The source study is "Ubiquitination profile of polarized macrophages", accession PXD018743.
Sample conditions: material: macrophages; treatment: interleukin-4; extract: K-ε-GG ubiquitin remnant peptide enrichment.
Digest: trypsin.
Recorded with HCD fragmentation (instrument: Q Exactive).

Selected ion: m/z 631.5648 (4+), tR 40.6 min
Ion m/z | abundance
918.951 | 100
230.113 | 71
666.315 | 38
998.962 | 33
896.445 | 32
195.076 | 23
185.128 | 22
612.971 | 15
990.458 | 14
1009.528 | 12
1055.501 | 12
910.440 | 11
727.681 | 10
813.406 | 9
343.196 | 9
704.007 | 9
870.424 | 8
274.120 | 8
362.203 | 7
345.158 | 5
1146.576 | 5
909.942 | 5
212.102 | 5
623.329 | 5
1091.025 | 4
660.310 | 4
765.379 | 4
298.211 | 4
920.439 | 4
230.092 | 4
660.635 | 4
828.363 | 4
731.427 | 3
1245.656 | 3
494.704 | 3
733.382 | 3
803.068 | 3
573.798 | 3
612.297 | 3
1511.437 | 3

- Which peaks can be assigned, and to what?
  * 362.20 = y4
* 733.38 = y6 +EK[+114.0429]
* 896.45 = y7 +Y
* 1009.53 = y8 +I
* 1146.58 = y9 +H
* 573.80 = y9²⁺
* 1245.66 = y10 +V
* 623.33 = y10²⁺
* 813.41 = y13²⁺ +NHE
* 870.42 = y14²⁺ +N
* 918.95 = y15²⁺ +P
* 612.97 = y15³⁺
* 998.96 = y16²⁺ +C[+57.0215]
* 666.32 = y16³⁺
* 1055.50 = y17²⁺ +I
* 704.01 = y17³⁺
* 1091.03 = y18²⁺ +A
* 727.68 = y18³⁺
* 765.38 = y19³⁺ +I
* 230.11 = b2 +TQ
* 343.20 = b3 +I
* 909.94 = y15-H2O²⁺
* 910.44 = y15-NH3²⁺
* 990.46 = y16-NH3²⁺
* 212.10 = b2-H2O
* 185.13 = internal IA
* 274.12 = internal IC[+57.0215]
* 298.21 = internal IAI
* 345.16 = internal AIC[+57.0215]

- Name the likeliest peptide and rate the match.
  TQIAIC[+57.0215]PNNHEVHIYEK[+114.0429]SGAK (confidence 99%)

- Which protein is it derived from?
  Actin-related protein 2/3 complex subunit 1B (Arpc1b, Q9WV32), residues 21 to 41; the same sequence is also encoded elsewhere (other genes: 1).

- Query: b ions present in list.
  b2 and b3.

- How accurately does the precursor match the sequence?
  From the calculated m/z, 631.5657, an error of -1.4 ppm follows.

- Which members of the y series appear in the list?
  y4, y6, y7, y8, y9, y10, y13, y14, y15, y16, y17, y18 and y19.